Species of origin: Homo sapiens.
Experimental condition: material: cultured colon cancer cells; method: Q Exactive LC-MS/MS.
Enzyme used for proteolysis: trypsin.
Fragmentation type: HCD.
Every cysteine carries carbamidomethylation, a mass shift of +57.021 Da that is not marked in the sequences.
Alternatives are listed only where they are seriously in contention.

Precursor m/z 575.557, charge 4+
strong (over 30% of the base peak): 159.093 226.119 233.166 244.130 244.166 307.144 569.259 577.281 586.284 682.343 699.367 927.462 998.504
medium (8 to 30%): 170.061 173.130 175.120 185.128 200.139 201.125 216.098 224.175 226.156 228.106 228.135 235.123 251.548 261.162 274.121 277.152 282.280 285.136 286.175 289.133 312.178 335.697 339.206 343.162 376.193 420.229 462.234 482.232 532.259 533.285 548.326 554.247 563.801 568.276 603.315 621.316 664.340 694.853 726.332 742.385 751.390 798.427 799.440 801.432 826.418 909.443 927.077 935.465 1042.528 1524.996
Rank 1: DKLN(deam)NLVLFDKATYDKLCK
Certainty: tentative
Also possible: DKLNN(deam)LVLFDKATYDKLCK, tentative
The peaks do not settle the modification site.
Protein match: Small ribosomal subunit protein eS25 (RPS25, P62851)
Fragment ions for the leading candidate: 307.144 [y2] | 420.229 [y3] | 548.326 [y4] | 826.418 [y6] | 927.462 [y7] | 998.504 [y8] | 563.801 [y9^2+] | 621.316 [y10^2+] | 694.853 [y11^2+] | 751.390 [y12^2+] | 244.130 [b2] | 586.284 [b5] | 699.367 [b6] | 289.133 [y2-H2O] | 909.443 [y7-H2O] | 742.385 [y12-H2O^2+] | 226.119 [b2-H2O] | 339.206 [b3-H2O] | 568.276 [b5-H2O] | 569.259 [b5-NH3] | 285.136 [b5-NH3^2+] | 682.343 [b6-NH3] | 200.139 [KA internal] | 228.135 [NL internal] | 233.166 [LF-CO internal] | 261.162 [LF internal] | 274.121 [LC internal] | 343.162 [LN(deam)N internal] | 462.234 [FDKA internal]